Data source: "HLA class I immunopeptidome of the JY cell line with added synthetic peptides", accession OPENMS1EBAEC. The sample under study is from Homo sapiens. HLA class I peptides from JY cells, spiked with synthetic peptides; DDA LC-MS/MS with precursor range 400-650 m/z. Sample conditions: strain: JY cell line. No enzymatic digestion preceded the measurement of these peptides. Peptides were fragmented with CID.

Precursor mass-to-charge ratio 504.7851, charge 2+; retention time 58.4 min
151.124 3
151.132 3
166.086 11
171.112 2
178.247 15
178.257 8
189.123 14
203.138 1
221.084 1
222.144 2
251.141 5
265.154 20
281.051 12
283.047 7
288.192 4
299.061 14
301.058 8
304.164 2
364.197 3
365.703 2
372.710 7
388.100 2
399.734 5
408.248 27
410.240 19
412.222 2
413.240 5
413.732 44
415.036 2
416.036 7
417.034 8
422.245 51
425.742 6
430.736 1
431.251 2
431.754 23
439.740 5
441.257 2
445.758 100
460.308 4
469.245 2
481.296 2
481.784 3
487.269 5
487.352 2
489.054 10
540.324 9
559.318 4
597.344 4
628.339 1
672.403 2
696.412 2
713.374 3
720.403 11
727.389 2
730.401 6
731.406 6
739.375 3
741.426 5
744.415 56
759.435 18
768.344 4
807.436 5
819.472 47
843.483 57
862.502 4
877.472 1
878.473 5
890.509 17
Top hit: IRGNVGFVF, confident, 99%
PTMs: none
Formula: C48H73N13O11
Calculated mass: 1007.5553 Da
Precursor mass error: +0.4 ppm
Matched intensity: 37%
Cleavages seen: 6 of 8
Source protein: Large ribosomal subunit protein uL10 (RPLP0, P05388)
Protein positions: 82-90
Measured neutral mass: 1007.556 Da
Peak annotations: 843.483 is b8, 744.415 is b7, 422.245 is b8^2+, 413.732 is b8-17^2+, 265.154 is y2, 166.086 is y1, 540.324 is b5, 372.710 is b7^2+, 413.240 is b8-18^2+, 597.344 is b6, 739.375 is y7, 364.197 is b7-17^2+, 469.245 is y4, 412.222 is y3, 727.389 is b7-17, 304.164 is internal-VGF, 441.257 is b4